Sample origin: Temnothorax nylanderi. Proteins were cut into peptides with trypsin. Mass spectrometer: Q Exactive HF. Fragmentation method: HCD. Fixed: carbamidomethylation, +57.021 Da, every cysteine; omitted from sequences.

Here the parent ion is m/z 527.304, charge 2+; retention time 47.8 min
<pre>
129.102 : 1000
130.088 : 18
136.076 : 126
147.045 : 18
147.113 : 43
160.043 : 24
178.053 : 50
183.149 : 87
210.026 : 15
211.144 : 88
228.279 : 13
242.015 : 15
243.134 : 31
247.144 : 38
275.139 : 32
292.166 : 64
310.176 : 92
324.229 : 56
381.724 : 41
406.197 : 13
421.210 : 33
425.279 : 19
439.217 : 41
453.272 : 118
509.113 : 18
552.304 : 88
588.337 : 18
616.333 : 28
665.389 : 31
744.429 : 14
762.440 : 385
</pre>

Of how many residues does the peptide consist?
8 residues long.

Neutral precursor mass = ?
The value is 1052.593 Da, the product of (m/z − 1.00728) and 2.

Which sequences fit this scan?
* YKPILEYK, almost certain, 99%

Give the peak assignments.
ion	m/z
y1-H2O	129.102
y6	762.440
immonium Y	136.076
int PILE	453.272
y2	310.176
y4	552.304
b2	292.166
int PIL	324.229
y1	147.113
y6++	381.724
y3	439.217
y3-H2O	421.210
b2-NH3	275.139
y5	665.389
int PILEY	616.333
y1-NH3	130.088
b6	744.429
int LEY	406.197